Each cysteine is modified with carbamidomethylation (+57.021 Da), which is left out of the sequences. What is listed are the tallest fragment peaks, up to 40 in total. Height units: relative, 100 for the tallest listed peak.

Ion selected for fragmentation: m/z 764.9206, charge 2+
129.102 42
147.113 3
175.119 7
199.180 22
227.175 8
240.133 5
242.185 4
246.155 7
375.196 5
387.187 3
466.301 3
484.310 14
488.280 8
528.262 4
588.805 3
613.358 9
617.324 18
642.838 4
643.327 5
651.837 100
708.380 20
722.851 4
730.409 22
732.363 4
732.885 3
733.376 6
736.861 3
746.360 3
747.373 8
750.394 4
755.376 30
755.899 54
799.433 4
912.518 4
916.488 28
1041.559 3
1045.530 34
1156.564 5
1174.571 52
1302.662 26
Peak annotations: y1 at 175.119 | a2 at 199.180 | b2 at 227.175 | int(IK) at 242.185 | y2 at 246.155 | y3 at 375.196 | int(KEE) at 387.187 | b4-18 at 466.301 | b4 at 484.310 | y4 at 488.280 | b5 at 613.358 | y5 at 617.324 | y10-17^2 at 643.327 | y10^2 at 651.837 | y11^2 at 708.380 | y6 at 730.409 | b6 at 799.433 | b7 at 912.518 | y7 at 916.488 | b8 at 1041.559 | y8 at 1045.530 | y9-18 at 1156.564 | y9 at 1174.571 | y10 at 1302.662
Possible sequences:
1. IIKEEWIEIEAR 0.99
Monoisotopic mass: 1527.8297 Da | Precursor error: -2.0 ppm | Intensity explained: 69% | Neutral mass: 1527.827 Da | Residues the ladder does not order: none

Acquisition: Pools of synthetic human tryptic peptides analysed by 1 h LC-MS/MS on an Orbitrap Fusion ETD with multiple fragmentation schemes (three HCD scans, or two ion trap plus two HCD scans). Sample conditions: run type: standard. Fragmentation = HCD. Source: synthetic peptides.